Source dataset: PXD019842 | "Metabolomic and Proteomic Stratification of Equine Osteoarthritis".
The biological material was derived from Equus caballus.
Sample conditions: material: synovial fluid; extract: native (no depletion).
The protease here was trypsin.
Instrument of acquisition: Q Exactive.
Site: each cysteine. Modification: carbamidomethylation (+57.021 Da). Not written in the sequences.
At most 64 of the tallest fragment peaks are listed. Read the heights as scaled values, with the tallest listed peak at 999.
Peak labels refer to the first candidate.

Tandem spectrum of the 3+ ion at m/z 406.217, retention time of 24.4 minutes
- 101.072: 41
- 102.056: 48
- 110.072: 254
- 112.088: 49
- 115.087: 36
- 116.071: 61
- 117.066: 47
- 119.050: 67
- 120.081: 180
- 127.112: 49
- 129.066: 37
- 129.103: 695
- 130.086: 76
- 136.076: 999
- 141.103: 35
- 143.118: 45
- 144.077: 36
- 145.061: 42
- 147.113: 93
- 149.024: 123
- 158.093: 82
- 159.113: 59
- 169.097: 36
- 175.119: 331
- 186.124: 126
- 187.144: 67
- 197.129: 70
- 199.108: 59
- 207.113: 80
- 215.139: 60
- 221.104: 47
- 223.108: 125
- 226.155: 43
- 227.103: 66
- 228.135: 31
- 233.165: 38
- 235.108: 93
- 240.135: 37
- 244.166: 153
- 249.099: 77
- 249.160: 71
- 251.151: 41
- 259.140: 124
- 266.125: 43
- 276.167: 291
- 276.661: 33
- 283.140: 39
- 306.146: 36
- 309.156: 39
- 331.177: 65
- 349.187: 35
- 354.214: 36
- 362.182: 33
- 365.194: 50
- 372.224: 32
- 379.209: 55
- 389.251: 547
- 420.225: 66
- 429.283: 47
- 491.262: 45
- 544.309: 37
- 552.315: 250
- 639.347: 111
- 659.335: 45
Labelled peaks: 112.088 -> imm R-NH3 | 136.076 -> imm Y | 158.093 -> y1-NH3+ | 169.097 -> b2-NH3+ | 175.119 -> y1+ | 186.124 -> b2+ | 187.144 -> LT-CO internal | 197.129 -> LT-H2O internal | 207.113 -> YA-CO internal | 215.139 -> LT internal | 235.108 -> YA internal | 259.140 -> y2-NH3+ | 276.167 -> y2+ | 276.661 -> y4++ | 306.146 -> YAA internal | 331.177 -> b3-H2O+ | 349.187 -> b3+ | 372.224 -> y3-NH3+ | 389.251 -> y3+ | 420.225 -> b4+ | 491.262 -> b5+ | 552.315 -> y4+ | 639.347 -> y5+
Sequence: GKYAASSYLTR (confidence 0.99)
Mods: none
Theoretical neutral mass: 1215.6248 Da
Bonds covered: 9 of 10
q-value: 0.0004
Precursor neutral mass: 1215.629 Da